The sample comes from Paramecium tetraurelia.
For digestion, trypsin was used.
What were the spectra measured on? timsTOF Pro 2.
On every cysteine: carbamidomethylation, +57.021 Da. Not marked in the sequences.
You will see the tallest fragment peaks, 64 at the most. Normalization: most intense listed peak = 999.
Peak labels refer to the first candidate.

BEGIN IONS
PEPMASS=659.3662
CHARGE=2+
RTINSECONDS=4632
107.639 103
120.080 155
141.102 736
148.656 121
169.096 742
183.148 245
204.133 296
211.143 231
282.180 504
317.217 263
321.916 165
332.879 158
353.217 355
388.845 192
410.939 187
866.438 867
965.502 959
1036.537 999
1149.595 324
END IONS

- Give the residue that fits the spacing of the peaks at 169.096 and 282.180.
  Peak-to-peak difference 113.084; matches leucine or isoleucine (L/I), residue mass 113.084.

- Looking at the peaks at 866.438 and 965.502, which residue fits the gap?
  That is a gap of 99.064, so it matches valine (V) (residue mass 99.068).

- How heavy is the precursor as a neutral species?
  1316.718 Da [(m/z − 1.00728) × 2].

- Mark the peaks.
  y2 (204.133); y3 (317.217); y7 (866.438); y8 (965.502); y9 (1036.537); b2 (169.096); b3 (282.180); b4 (353.217); a2 (141.102); internal PL-CO (183.148); internal PL (211.143); F immonium (120.080)

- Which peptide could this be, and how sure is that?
  1. APLAVCEFLLGK (very strong)